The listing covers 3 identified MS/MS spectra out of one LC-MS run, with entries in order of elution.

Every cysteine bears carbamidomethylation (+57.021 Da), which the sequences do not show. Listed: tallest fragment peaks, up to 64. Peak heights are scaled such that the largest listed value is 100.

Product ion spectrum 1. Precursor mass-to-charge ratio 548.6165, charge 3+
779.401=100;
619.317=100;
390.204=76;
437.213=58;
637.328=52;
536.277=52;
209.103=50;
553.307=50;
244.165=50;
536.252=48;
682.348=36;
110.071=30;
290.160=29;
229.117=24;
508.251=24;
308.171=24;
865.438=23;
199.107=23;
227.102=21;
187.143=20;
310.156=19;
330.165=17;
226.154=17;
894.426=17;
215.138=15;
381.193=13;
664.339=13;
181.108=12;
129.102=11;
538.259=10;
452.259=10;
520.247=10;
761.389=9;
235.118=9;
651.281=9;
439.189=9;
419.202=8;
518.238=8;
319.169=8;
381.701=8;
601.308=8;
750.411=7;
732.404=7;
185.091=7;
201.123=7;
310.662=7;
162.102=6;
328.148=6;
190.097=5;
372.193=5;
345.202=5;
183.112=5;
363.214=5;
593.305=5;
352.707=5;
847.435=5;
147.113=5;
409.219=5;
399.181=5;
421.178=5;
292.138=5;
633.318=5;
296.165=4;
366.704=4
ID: HAVEVTLDPETAHPK
Assignment confidence: high
Error: -2.3 ppm
Explained intensity: 82%
Bond coverage: 12 of 14
Observed mass: 1642.828 Da
Assignments: imm(H) at 110.071 | y(1)-18 at 129.102 | y(1) at 147.113 | a(2) at 181.108 | VT-18 internal at 183.112 | TL-28 internal at 187.143 | PE-28 internal at 199.107 | VT internal at 201.123 | b(2) at 209.103 | TL internal at 215.138 | y(2)-18 at 226.154 | PE internal at 227.102 | VE internal at 229.117 | HP internal at 235.118 | y(2) at 244.165 | b(3)-18 at 290.160 | b(3) at 308.171 | b(6)^2 at 319.169 | PET internal at 328.148 | EVT internal at 330.165 | y(3)-18 at 363.214 | b(7)-18^2 at 366.704 | y(7)^2 at 390.204 | a(4) at 409.219 | b(4)-18 at 419.202 | b(4) at 437.213 | ETAH internal at 439.189 | y(4) at 452.259 | b(5) at 536.277 | y(5) at 553.307 | b(6)-18 at 619.317 | b(6) at 637.328 | y(6)-18 at 664.339 | y(6) at 682.348 | b(7)-18 at 732.404 | b(7) at 750.411 | y(7)-18 at 761.389 | y(7) at 779.401 | b(8)-18 at 847.435 | b(8) at 865.438 | y(8) at 894.426

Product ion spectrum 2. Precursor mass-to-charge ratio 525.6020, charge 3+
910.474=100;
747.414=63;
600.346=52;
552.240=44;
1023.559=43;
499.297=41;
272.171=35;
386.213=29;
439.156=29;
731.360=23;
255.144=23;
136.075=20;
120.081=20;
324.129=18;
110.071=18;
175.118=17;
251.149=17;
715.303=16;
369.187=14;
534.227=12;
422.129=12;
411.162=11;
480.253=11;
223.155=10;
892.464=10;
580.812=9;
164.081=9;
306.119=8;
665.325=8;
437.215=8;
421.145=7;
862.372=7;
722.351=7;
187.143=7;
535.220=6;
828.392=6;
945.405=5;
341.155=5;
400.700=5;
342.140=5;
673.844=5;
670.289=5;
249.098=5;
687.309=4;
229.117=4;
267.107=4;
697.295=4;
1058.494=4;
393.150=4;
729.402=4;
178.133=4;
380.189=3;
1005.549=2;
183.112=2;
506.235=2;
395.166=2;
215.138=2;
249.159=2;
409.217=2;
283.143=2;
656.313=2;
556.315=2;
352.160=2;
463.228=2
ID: LN(deam)GEHLYFTLNPR
Assignment confidence: high
Error: -3.0 ppm
Explained intensity: 84%
Bond coverage: 11 of 12
Protein: Butyrophilin-like protein 8 (BTNL8, Q6UX41)
Protein's organism: Homo sapiens
Observed mass: 1573.784 Da
Assignments: imm(H) at 110.071 | imm(F) at 120.081 | imm(Y) at 136.075 | y(1) at 175.118 | TL-28 internal at 187.143 | TL internal at 215.138 | HL-28 internal at 223.155 | b(2) at 229.117 | EH-18 internal at 249.098 | HL internal at 251.149 | y(2)-17 at 255.144 | EH internal at 267.107 | y(2) at 272.171 | GEH-18 internal at 306.119 | GEH internal at 324.129 | y(3)-17 at 369.187 | EHL internal at 380.189 | y(3) at 386.213 | GEHL internal at 437.215 | N(deam)GEH internal at 439.156 | y(4) at 499.297 | b(5)-18 at 534.227 | b(5) at 552.240 | y(9)^2 at 580.812 | y(5) at 600.346 | b(6) at 665.325 | y(11)^2 at 673.844 | y(12)-18^2 at 722.351 | y(6)-18 at 729.402 | y(12)^2 at 731.360 | y(6) at 747.414 | b(7) at 828.392 | y(7)-18 at 892.464 | y(7) at 910.474 | y(8)-18 at 1005.549 | y(8) at 1023.559 | b(9)-18 at 1058.494

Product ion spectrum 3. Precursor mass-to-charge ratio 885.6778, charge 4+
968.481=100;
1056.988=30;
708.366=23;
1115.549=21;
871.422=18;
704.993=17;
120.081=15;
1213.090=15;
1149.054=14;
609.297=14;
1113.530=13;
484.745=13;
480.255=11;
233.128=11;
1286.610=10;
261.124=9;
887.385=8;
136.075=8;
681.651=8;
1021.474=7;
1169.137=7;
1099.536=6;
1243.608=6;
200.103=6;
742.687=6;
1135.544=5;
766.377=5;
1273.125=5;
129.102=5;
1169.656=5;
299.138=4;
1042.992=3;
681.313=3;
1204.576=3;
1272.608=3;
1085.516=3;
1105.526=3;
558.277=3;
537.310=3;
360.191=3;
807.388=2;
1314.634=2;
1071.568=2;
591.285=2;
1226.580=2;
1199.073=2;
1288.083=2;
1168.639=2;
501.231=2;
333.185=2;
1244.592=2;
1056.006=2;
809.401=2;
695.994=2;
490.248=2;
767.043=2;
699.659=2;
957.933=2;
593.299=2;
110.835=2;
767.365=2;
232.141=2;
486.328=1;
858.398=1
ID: KQEDDRDGLLAEREQEEAIAQFPYVEFTGR
Assignment confidence: high
Error: -4.1 ppm
Explained intensity: 82%
Bond coverage: 16 of 29
Protein: Transmembrane protein 106C (TMEM106C, Q9BVX2)
Protein's organism: Homo sapiens
Observed mass: 3538.682 Da
Assignments: b(2)-18^2 at 120.081 | imm(Y) at 136.075 | AQ internal at 200.103 | y(2) at 232.141 | PY-28 internal at 233.128 | PY internal at 261.124 | y(3) at 333.185 | PYV internal at 360.191 | y(4) at 480.255 | y(8)^2 at 484.745 | b(4) at 501.231 | y(9)^2 at 558.277 | y(5)-18 at 591.285 | y(5) at 609.297 | b(17)^3 at 681.313 | b(18)^3 at 704.993 | y(6) at 708.366 | b(19)^3 at 742.687 | b(20)^3 at 766.377 | y(19)^3 at 767.043 | y(7) at 871.422 | b(7) at 887.385 | y(8) at 968.481 | b(17)^2 at 1021.474 | b(18)^2 at 1056.988 | y(18)^2 at 1085.516 | b(19)^2 at 1113.530 | y(9) at 1115.549 | b(20)^2 at 1149.054 | b(21)-17^2 at 1204.576 | b(21)^2 at 1213.090 | y(10)-17 at 1226.580 | y(10) at 1243.608 | b(22)^2 at 1286.610 | y(11) at 1314.634

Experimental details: The sample comes from Homo sapiens. Protease for the digest: trypsin. Fragmentation used: HCD.